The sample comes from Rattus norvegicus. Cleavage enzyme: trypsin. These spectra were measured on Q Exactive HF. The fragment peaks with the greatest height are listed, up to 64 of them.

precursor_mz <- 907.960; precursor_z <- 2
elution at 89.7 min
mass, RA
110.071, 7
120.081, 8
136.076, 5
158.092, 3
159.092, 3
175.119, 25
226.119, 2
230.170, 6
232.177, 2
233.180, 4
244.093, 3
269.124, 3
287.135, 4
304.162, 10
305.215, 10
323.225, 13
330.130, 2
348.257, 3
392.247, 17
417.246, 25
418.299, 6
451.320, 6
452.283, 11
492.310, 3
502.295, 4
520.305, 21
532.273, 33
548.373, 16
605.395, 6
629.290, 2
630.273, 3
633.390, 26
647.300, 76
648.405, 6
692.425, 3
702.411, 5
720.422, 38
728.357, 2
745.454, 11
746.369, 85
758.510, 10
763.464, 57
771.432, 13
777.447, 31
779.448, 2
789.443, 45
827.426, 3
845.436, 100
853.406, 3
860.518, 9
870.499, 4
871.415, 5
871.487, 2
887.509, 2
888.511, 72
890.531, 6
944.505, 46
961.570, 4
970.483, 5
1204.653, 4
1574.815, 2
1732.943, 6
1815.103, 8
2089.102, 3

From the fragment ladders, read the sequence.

Given a precursor m/z of 907.960 and a charge of 2+, the neutral mass equals 1813.905 Da.

y series | from C-terminus | start H2O + H+ (19.018):
y1 175.119: +156.101 = R
y2 304.162: +129.043 = E
y3 417.246: +113.084 = L/I
y4 532.273: +115.027 = D
y5 647.300: +115.027 = D
y6 746.369: +99.069 = V
y7 845.436: +99.067 = V
y8 944.505: +99.069 = V
Taking the last y ion from MH+ leaves 870.41 = unidentified residues

b series | from N-terminus | start H+ (1.007):
b1 392.247: +391.240 = S with the terminal +304.21
b2 520.305: +128.058 = Q
b3 633.390: +113.085 = L/I
b4 720.422: +87.032 = S
b5 871.415: +150.993 = C(+47.98)
b6 970.483: +99.068 = V

Answer: the peptide is (+304.21)-SQLSC(+47.98)VVVDDIER, with calculated mass 1813.905 Da. Telling L from I takes more than these masses.

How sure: probable
Peak labels: 845.436 -> y7, 746.369 -> y6, 647.300 -> y5, 944.505 -> y8, 720.422 -> b4, 532.273 -> y4, 633.390 -> b3, 417.246 -> y3, 175.119 -> y1, 520.305 -> b2, 392.247 -> b1, 305.215 -> tag ion, 304.162 -> y2, 605.395 -> a3, 702.411 -> b4-H2O, 970.483 -> b6, 871.415 -> b5, 287.135 -> y2-NH3, 502.295 -> b2-H2O, 692.425 -> a4, 853.406 -> b5-H2O, 158.092 -> y1-NH3, 827.426 -> y7-H2O, 630.273 -> y5-NH3, 492.310 -> a2, 728.357 -> y6-H2O, 330.130 -> VDD internal, 629.290 -> y5-H2O